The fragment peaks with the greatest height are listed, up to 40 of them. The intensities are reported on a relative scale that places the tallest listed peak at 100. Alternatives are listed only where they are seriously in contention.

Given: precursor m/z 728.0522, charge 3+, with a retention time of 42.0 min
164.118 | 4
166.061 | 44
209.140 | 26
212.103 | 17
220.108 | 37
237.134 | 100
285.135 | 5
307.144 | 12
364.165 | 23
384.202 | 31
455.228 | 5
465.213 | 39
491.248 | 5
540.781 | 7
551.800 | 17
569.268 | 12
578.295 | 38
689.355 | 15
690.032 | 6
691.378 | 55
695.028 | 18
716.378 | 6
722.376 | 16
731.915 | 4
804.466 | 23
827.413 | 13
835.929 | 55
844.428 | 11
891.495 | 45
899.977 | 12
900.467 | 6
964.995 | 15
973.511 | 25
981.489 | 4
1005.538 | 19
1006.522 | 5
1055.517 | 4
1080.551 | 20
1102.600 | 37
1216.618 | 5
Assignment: VHFKPK(gg)DNPNSILLTGC(cam)K (good); alternatively VHFK(gg)PKDNPNSILLTGC(cam)K (speculative)
Modified residues: a diglycine remnant of ubiquitin on K6 and carbamidomethylation on C17 | Elemental formula: C96H156N28O28S | Mass error: -0.8 ppm | Share of listed intensity explained: 81% | From protein: Protein mono-ADP-ribosyltransferase PARP14 (Parp14, Q2EMV9) | Location: 701-718 | Observed mass: 2181.135 Da | Cleavage: one end was not made by the enzyme
Annotation, taking the likeliest candidate:
mz,ion
209.140,a2
212.103,internal-NP
237.134,b2
285.135,internal-HF
307.144,y2
364.165,y3
384.202,b3
465.213,y4
540.781,b8++
551.800,y10++
569.268,internal-PK(gg)DN
578.295,y5
691.378,y6
695.028,y17+++
722.376,precursor-NH3+++
804.466,y7
827.413,y14-NH3++
835.929,y14++
891.495,y8
899.977,y15++
964.995,y16-NH3++
973.511,y16++
1005.538,y9
1080.551,b8
1102.600,y10

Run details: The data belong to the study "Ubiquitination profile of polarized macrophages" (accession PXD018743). The sample was taken from Mus musculus. Experimental condition: material: macrophages; treatment: lipopolysaccharide; extract: K-ε-GG ubiquitin remnant peptide enrichment. The digesting enzyme was trypsin. Mass spectrometer: Q Exactive. Fragmentation method: HCD.